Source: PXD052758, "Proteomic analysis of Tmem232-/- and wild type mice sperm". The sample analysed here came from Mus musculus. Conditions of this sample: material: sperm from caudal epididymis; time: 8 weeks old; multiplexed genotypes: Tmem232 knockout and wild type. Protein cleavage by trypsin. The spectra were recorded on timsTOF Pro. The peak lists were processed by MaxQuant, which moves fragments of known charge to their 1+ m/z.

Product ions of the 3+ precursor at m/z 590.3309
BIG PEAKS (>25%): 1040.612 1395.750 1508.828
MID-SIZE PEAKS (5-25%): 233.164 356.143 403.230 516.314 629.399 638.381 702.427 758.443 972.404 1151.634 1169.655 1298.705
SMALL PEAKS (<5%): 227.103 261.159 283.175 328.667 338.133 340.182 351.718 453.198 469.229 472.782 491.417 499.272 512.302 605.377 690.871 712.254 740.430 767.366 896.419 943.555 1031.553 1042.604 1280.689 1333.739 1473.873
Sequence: FLLPEEPGKELIVER
ID confidence: 0.99
Next best: none in contention
Modifications: none
Calculated mass: 1767.9771 Da
Error: -3.5 ppm
Bonds covered: 10 of 14
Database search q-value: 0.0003
Source protein: Equatorin (Eqtn, Q9D9V2)
Residues: 300-314
Organism: Mus musculus
Precursor neutral mass: 1767.971 Da
Order not fixed by the main ion series: F1-L2, G8-K9, V13-R15
Annotation:
403.230,y3
516.314,y4
629.399,y5
758.443,y6
943.555,y8
1040.612,y9
1169.655,y10
1298.705,y11
1395.750,y12
1508.828,y13
261.159,b2
740.430,y6-H2O
512.302,y9-NH3^2
1151.634,y10-H2O
1280.689,y11-H2O
233.164,a2
227.103,PE internal
283.175,PGK internal
338.133,PEE-H2O internal
356.143,PEE internal
453.198,PEEP internal
469.229,LPEE internal